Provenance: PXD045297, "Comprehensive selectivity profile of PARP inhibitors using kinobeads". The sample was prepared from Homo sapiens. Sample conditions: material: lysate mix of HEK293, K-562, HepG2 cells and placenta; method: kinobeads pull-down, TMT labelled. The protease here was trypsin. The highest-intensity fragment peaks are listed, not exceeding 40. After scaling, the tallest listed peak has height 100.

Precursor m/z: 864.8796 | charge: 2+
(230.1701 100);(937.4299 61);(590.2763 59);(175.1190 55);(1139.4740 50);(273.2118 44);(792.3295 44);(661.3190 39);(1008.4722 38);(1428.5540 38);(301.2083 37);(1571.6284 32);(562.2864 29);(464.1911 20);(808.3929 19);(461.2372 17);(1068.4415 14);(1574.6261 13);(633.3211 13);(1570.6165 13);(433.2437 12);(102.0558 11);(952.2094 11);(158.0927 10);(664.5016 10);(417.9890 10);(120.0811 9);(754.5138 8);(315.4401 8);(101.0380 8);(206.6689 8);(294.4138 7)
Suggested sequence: [TMT6plex]-AC[Carbamidomethyl]EAFEAQEC[Carbamidomethyl]ER - 99%
Calculated mass: 1727.7446 Da | Precursor mass error: +0.0 ppm | Intensity explained: 85% | Cleavages seen: 9 of 11 | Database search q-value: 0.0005 | Protein's organism: Homo sapiens | Precursor neutral mass: 1727.745 Da | Order not fixed by the main ion series: Q8-E9, C10-E11
Fragment assignments: 102.0558 Imm-E; 120.0811 Imm-F; 158.0927 y(1)-NH3; 175.1190 y(1); 230.1701 tag ion; 273.2118 a(1); 301.2083 b(1); 433.2437 a(2); 461.2372 b(2); 464.1911 y(3); 562.2864 a(3); 590.2763 b(3); 633.3211 a(4); 661.3190 b(4); 792.3295 y(6); 808.3929 b(5); 937.4299 b(6); 1008.4722 b(7); 1068.4415 y(8); 1139.4740 y(9); 1428.5540 y(11)